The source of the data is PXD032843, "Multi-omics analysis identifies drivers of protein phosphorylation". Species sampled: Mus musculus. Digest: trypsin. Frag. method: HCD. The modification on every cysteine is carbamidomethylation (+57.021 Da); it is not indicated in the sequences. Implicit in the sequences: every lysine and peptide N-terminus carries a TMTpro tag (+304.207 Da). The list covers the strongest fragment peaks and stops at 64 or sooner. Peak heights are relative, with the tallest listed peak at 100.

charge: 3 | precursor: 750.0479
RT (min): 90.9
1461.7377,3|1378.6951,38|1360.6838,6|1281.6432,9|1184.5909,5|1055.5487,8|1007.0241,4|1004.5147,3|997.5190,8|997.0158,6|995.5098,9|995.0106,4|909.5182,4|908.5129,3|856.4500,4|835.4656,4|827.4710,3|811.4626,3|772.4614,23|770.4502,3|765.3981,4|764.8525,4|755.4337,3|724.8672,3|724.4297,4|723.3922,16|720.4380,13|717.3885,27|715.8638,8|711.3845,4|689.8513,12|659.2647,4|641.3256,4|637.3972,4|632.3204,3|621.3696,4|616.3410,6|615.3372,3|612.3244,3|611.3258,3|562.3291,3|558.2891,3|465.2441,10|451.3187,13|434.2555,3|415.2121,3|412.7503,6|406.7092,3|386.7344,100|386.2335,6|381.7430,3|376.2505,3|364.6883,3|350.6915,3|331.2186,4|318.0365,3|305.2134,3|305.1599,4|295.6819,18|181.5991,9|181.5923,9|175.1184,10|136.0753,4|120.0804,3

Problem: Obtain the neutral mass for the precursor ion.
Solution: 2247.122 Da, i.e. (m/z − 1.00728) × 3.

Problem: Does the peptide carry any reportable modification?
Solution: Yes, the peptide is modified: phosphorylation on T4.

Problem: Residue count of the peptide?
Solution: It has 16 residues.

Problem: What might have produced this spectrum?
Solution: ERVT[+79.9663]PPEGYDVVTVFR (very strong, 99%)

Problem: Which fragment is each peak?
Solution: 120.0804 imm F, 136.0753 imm Y, 175.1184 y1, 295.6819 b2 2+, 305.1599 y2-NH3, 305.2134 tag ion, 386.7344 b4-H3PO4 2+, 434.2555 b1, 621.3696 y5, 632.3204 y11-H2O 2+, 641.3256 y11 2+, 659.2647 internal-PPEGYD, 689.8513 y12 2+, 715.8638 b10-H3PO4 2+, 717.3885 precursor-H3PO4 3+, 720.4380 y6, 764.8525 b10 2+, 765.3981 b11-H3PO4 2+, 772.4614 b4-H3PO4, 835.4656 y7, 1055.5487 y9, 1184.5909 y10, 1281.6432 y11, 1360.6838 y12-H2O, 1378.6951 y12, 1461.7377 y13-H3PO4